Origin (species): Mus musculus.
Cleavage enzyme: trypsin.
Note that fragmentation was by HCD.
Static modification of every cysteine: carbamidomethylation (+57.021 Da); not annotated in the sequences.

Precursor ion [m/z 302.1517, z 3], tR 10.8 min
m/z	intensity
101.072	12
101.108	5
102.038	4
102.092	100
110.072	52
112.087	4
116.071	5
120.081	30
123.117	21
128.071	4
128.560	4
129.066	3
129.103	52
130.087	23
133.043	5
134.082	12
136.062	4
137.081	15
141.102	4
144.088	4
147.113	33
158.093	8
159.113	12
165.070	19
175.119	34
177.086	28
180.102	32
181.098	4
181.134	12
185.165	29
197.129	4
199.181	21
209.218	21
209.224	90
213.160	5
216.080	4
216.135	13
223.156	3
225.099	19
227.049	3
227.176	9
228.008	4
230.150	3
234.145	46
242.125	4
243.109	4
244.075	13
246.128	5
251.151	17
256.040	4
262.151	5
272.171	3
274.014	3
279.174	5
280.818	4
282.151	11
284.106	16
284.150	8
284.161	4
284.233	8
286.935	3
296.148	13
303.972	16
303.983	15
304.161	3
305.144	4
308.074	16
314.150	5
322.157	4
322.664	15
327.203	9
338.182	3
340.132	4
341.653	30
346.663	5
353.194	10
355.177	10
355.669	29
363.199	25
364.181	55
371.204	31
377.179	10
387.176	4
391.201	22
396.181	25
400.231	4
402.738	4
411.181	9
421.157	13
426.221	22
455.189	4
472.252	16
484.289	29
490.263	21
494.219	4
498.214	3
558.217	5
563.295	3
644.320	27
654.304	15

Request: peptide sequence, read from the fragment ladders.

Precursor: m/z 302.1517; charge: 3+; neutral mass: 903.433 Da.

The y series is read from the C-terminus and starts from water plus a proton (19.018):
y1 147.113: +128.095 = K
y2 234.145: +87.032 = S
y3 371.204: +137.059 = H
y4 484.289: +113.085 = L/I
y5 644.320: +160.031 = C(+57.02)
Intact peptide (MH+) less the final y ion: 260.12 = a gap (could be L/I + M(+15.99), or P + Y, in either order)

Partial sequence: [260.12]CLHSK. Any L could be I.

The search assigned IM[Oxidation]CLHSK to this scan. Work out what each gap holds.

The gap of 260.12 is IM[Oxidation], calculated 260.119.
The peptide's calculated mass is 903.431 Da.

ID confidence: high
Ion assignments: 147.11 [y1], 234.15 [y2], 371.20 [y3], 484.29 [y4], 644.32 [y5], 322.66 [y5++], 396.18 [y6++], 421.16 [b3], 129.10 [y1-H2O], 130.09 [y1-NH3], 216.14 [y2-H2O], 353.19 [y3-H2O], 314.15 [y5-NH3++], 364.18 [y6-CH4SO++], 387.18 [y6-H2O++], 197.13 [b2-CH4SO], 280.82 [parent-CH4SO+++], 296.15 [parent-H2O+++], 338.18 [internal-LHS], 411.18 [internal-CLH], 498.21 [internal-CLHS], 558.22 [internal-M[Oxidation]CLH], 101.11 [imm. K], 110.07 [imm. H], 133.04 [imm. C(cam)]